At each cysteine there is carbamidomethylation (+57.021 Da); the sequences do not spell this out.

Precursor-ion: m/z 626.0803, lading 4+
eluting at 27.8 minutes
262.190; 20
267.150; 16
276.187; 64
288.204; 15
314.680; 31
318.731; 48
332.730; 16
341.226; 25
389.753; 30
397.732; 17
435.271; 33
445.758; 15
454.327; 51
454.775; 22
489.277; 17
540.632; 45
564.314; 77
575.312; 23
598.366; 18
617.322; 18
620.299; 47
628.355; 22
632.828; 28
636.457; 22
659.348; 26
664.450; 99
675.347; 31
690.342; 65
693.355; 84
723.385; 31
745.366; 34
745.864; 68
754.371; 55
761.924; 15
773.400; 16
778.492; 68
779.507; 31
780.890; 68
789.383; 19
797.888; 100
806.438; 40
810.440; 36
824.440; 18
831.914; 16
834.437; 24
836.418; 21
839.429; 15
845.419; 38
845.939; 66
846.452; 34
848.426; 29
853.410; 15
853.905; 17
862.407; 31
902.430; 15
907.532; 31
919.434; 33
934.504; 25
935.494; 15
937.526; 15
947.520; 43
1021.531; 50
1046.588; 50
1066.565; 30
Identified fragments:
y2: 288.204
y3: 435.271
y4: 564.314
y5: 693.355
y6: 806.438
y7: 934.504
y8: 1021.531
y9 2+: 575.312
y10 2+: 632.828
y11 2+: 690.342
y12 2+: 754.371
y13 2+: 797.888
y14 2+: 862.407
y15 2+: 919.434
b3: 341.226
b5 2+: 276.187
b6: 664.450
b6 2+: 332.730
b7: 778.492
b7 2+: 389.753
b8: 907.532
b15 2+: 848.426
y5-H2O: 675.347
y12-H2O 2+: 745.366
y12-NH3 2+: 745.864
y13-NH3 2+: 789.383
y14-H2O 2+: 853.410
y14-NH3 2+: 853.905
b8-NH3 2+: 445.758
b9-NH3 2+: 489.277
b15-H2O 2+: 839.429
a6: 636.457
precursor 3+: 834.437
Interpretation: AIRIPLNESQDDKSQIEEFIR
How sure: 0.99
Modified residues: none; Calculated mass: 2500.2922 Da; Precursor error: -0.0 ppm; Cleavages seen: 16 of 20; Protein: 4-hydroxyphenylpyruvate dioxygenase (hppD, Q1D8M0); Residues: 212-232; Species: Myxococcus xanthus; Residues the ladder does not order: A1-R3, I4-P5, I20-R21

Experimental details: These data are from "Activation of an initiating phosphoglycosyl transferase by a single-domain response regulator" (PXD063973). Taxonomy: Myxococcus xanthus DK 1622. The sample: strain: DK1622 background; material: cells. Proteins were cut into peptides with trypsin. Mass spectrometer Orbitrap Exploris 480, fragmentation HCD.